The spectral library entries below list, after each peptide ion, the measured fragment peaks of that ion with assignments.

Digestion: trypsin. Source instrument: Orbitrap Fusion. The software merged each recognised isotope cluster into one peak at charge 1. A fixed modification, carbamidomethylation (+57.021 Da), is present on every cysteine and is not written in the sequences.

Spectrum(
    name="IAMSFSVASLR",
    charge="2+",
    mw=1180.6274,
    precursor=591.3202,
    peakList={548.152: 1000, 502.147: 285, 866.470: (227, "y8"), 574.129: 201, 185.129: (187, "b2"), 136.075: 150, 997.505: (142, "y9"), 632.374: (122, "y6"), 157.134: (116, "a2"), 779.439: (111, "y7"), 696.438: 91, 221.106: 91, 120.081: (81, "immonium F"), 104.053: (79, "immonium M"), 211.109: 77, 185.164: 75, 175.120: (70, "y1"), 135.068: 67, 133.086: 60, 145.032: 57, 446.272: (57, "y4"), 193.097: 54, 217.118: 48, 199.180: 47, 178.053: 43, 1068.544: (43, "y10"), 129.103: 34, 361.151: 27, 207.112: 25, 595.859: 25, 101.071: 22, 324.193: 22, 302.376: 21, 226.462: 20, 197.498: 20, 183.114: 19, 222.766: 19, 112.068: 18}
)
Estimated probability: 0.99

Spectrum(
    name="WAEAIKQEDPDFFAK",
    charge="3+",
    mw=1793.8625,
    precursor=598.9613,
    peakList={159.091: (1000, "immonium W"), 129.102: (815, "y1-H2O"), 626.361: 625, 170.060: 586, 724.370: (565, "y6"), 120.081: (386, "immonium F"), 136.076: 368, 132.080: 310, 130.066: 281, 147.113: (275, "y1"), 157.134: 220, 220.757: 215, 235.145: 209, 101.071: (206, "immonium Q"), 241.096: 194, 110.072: 190, 210.026: 188, 213.104: 181, 171.149: 178, 749.373: 177, 158.096: 172, 218.151: (163, "y2"), 230.130: (136, "a2"), 359.205: 135, 258.125: (104, "b2"), 501.235: (104, "int. KQED"), 175.119: 104, 263.139: 104, 365.220: (95, "y3"), 272.125: (94, "int. AEA"), 243.110: 93, 155.081: 87, 358.069: 71, 627.343: 71, 201.086: 69, 1206.527: 66, 512.286: (65, "y4"), 520.201: 64, 612.797: (63, "y10++"), 185.129: 62, 199.144: 62, 279.886: 62, 441.177: 62, 648.051: 62, 160.043: 61, 756.085: 61, 1813.412: 58, 475.745: 58, 528.267: 57, 199.181: 57, 185.164: 57, 142.286: 55, 147.594: 54, 212.593: 52, 200.140: (52, "y2-H2O")}
)
Estimated probability: 0.99